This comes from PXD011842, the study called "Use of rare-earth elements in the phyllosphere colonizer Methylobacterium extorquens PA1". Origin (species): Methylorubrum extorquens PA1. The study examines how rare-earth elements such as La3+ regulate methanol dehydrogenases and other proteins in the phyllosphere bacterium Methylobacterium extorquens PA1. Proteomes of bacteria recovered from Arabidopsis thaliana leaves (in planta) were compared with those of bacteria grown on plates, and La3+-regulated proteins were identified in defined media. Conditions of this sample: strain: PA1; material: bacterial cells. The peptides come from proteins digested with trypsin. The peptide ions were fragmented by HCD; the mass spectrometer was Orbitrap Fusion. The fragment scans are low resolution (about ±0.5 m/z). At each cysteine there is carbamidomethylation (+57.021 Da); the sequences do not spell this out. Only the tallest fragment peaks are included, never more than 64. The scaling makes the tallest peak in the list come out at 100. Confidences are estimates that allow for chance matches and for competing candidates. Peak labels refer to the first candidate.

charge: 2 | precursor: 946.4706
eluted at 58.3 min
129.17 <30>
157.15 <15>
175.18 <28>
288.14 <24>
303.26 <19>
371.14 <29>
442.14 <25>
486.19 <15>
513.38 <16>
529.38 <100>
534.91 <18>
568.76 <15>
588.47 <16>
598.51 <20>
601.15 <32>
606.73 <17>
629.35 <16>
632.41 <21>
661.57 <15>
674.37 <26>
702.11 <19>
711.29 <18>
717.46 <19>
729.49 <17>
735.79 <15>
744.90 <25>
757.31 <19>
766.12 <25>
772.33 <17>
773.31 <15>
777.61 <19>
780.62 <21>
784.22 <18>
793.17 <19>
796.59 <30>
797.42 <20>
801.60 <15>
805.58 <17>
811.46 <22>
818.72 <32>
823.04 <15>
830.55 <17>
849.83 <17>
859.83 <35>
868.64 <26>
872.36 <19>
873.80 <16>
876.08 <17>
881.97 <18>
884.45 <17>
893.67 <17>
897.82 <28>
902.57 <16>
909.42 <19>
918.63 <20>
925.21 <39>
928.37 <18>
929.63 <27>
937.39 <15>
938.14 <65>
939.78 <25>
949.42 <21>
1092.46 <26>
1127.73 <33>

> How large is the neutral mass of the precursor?
Multiplying (m/z − 1.00728) by 2 gives a neutral mass of 1890.927 Da.

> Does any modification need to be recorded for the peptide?
Yes. Modification entry: carbamylation on the N-terminus.

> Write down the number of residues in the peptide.
17 amino acid residues.

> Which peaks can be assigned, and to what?
  175.18 y_1
  303.26 y_2
  529.38 y_4
  729.49 y_6
  1127.73 y_11
  818.72 y_15++
  868.64 y_16++
  157.15 b_1
  371.14 b_3
  442.14 b_4
  1092.46 b_10
  129.17 a_1
  859.83 b_16++ or y_16-H2O++
  937.39 p-H2O++

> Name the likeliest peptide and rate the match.
[+43.0058]-IVDACYGAQAATVPEKR
P(correct): 90%
Lower-ranked matches: n/a

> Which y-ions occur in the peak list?
y1, y2, y4, y6, y11, y15 and y16.